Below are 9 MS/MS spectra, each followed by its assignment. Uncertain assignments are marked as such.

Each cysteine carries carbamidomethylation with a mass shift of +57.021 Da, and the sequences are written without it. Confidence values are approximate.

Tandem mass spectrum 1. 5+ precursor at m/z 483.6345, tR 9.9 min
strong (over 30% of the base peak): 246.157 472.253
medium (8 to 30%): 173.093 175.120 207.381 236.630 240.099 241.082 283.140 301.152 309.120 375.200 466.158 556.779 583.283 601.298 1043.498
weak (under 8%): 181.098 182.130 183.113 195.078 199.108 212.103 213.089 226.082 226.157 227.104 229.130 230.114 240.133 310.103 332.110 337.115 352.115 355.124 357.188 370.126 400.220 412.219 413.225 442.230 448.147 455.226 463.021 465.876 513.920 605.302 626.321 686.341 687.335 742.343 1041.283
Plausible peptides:
1) ATQVGEKTPKDESANQEEPEAR - probable, 90%
Fragment matches: {"y1": 175.120, "y2": 246.157, "y3": 375.200, "y4": 472.253, "y4^2": 236.630, "y5": 601.298, "b2": 173.093, "b3": 301.152, "b4": 400.220, "b13^2": 686.341, "y2-NH3": 229.130, "y3-H2O": 357.188, "y4-NH3": 455.226, "y5-H2O": 583.283, "b3-H2O": 283.140, "internal TP-H2O": 181.098, "internal TP": 199.108, "internal TQ-H2O": 212.103, "internal PK": 226.157, "internal EP": 227.104, "internal TQ": 230.114, "internal DES": 332.110, "internal TPKD": 442.230}

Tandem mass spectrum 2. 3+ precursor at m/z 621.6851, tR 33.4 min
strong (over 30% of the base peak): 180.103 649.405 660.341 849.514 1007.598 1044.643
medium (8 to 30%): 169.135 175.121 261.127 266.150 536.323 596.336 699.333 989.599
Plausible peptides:
1) LM(+15.99)VTGAAPVSATVLTFLR - probable, 90%
Fragment matches: {"y1": 175.121, "y4": 536.323, "y5": 649.405, "y7": 849.514, "y9": 1007.598, "b2": 261.127, "b7": 660.341}

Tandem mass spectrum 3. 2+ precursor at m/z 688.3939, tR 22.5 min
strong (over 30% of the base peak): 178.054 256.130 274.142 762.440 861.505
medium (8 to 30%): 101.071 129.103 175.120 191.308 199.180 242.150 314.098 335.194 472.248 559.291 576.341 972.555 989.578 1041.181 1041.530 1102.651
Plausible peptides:
1) SSVLQVSVLQSTK - secure, 99%
Fragment matches: {"y3": 335.194, "y5": 576.341, "y7": 762.440, "y8": 861.505, "y9": 989.578, "y10": 1102.651, "b3": 274.142, "y1-H2O": 129.103, "b3-H2O": 256.130, "internal LQ": 242.150, "Imm-Q": 101.071}

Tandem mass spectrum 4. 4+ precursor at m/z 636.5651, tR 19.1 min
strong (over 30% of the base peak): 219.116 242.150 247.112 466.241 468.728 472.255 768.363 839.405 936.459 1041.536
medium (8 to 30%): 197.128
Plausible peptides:
1) AAVM(+15.99)VYDDANKKWVPAGGSTGFSR - uncertain, 55%
2) AAVMVYDDANKKW(+15.99)VPAGGSTGFSR - outside chance, 5%
The site of the modification is ambiguous.
Fragment matches for the first candidate: {"y4": 466.241, "y8": 768.363, "y9": 839.405, "y10": 936.459, "y10^2": 468.728, "b3": 242.150, "internal VP": 197.128, "internal VM(+15.99)-CO": 219.116, "internal VM(+15.99)": 247.112}

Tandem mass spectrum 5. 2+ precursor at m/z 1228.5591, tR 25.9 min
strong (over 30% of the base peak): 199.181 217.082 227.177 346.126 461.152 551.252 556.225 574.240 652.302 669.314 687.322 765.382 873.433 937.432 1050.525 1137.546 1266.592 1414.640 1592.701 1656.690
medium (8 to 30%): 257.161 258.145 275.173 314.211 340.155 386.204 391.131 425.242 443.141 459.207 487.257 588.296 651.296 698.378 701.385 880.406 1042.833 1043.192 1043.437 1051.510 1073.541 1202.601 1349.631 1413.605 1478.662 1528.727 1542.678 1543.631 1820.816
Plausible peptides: not identified

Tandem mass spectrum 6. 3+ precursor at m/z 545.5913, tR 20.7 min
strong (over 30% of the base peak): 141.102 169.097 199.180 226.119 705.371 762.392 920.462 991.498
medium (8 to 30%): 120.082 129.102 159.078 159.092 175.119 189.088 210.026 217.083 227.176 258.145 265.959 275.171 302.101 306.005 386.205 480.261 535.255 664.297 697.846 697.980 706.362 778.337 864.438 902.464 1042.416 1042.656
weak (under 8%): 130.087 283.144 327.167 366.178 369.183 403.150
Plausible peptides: no peptide assigned

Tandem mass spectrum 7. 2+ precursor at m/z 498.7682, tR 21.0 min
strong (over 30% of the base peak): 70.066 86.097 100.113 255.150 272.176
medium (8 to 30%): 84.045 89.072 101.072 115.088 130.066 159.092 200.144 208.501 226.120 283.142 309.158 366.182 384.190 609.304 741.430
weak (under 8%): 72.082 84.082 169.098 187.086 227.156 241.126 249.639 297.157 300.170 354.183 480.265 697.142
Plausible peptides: no confident match

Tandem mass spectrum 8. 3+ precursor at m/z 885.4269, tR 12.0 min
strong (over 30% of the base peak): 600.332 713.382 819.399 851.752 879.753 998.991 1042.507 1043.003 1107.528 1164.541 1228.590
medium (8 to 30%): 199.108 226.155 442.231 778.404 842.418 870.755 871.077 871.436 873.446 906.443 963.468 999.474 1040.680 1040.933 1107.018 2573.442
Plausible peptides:
1) TPKDESANQEEPEARVPAQSESVR - probable, 90%
Fragment matches: {"y8": 873.446, "y11^2": 600.332, "y13^2": 713.382, "y15^2": 842.418, "y16^2": 906.443, "y17^2": 963.468, "y18^2": 998.991, "y19^2": 1042.507, "y20^2": 1107.018, "y21^2": 1164.541, "y22^2": 1228.590, "y22^3": 819.399, "y23^3": 851.752, "b2": 199.108, "b4": 442.231, "p-NH3^3": 879.753, "internal PK": 226.155, "y19^2 iso1": 1043.003, "y20^2 iso1": 1107.528}

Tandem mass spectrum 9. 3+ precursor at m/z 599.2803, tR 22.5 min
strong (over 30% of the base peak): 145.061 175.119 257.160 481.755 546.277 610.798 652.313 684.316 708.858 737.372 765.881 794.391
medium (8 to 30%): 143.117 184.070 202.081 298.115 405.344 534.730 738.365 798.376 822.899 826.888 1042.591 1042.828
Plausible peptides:
1) SGGGGLM(+15.99)EEMNAMLARR - probable, 90%
Fragment matches: {"y1": 175.119, "y8^2": 481.755, "y9^2": 546.277, "y10^2": 610.798, "y11^2": 684.316, "b2": 145.061, "b3": 202.081, "y11-CH4SO^2": 652.313, "b3-H2O": 184.070, "b5-H2O": 298.115}

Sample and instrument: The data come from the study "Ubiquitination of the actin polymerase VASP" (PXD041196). Species sampled: Homo sapiens. Myc-VASP immunoprecipitated from HEK293 cells, SDS-PAGE band excised, reduced, alkylated, in-gel digested with ArgC or trypsin, C18 desalted; Easy nLC 1200 with PepMap C18, 45 min gradient, Q Exactive HF DDA top15 HCD. Sample conditions: strain: HEK293; material: immunoprecipitated Myc-VASP gel band; genotype: overexpression of Myc-tagged human VASP; treatment: MG-132; dose: 10 µM; time: 1 h; extract: Myc immunoprecipitation. Proteins were cut into peptides with trypsin. Peptides were fragmented with HCD and the spectra were recorded on Q Exactive HF.